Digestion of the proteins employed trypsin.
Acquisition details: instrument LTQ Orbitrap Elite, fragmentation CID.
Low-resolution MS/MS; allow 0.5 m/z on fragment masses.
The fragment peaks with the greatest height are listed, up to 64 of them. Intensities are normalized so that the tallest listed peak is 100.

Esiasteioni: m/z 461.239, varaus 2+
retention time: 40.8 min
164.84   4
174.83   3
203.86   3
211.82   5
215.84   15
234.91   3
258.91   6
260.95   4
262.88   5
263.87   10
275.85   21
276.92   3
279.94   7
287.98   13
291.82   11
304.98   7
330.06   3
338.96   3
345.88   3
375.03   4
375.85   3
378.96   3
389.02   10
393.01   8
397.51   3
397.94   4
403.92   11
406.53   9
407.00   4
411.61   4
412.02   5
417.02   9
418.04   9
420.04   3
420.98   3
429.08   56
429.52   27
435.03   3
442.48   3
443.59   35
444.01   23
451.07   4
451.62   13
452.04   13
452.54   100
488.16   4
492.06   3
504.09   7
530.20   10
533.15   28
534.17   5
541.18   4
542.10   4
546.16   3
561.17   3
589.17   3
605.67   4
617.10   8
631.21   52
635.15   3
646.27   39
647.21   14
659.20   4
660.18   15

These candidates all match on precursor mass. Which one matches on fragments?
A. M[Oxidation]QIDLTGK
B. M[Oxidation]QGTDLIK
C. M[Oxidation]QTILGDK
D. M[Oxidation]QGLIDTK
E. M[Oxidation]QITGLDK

Option A: M[Oxidation]QIDLTGK. The b and y ion matches total 9 for A, 4 for B, 3 for C, 3 for D and 6 for E.

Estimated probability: 95%
Explained peaks: y3 304.98, y5 533.15, y6 646.27, b2 275.85, b3 389.02, b4 504.09, b5 617.10, y3-NH3 287.98, b2-NH3 258.91, precursor-H2O^2 452.54, y5 isotope 534.17, y6 isotope 647.21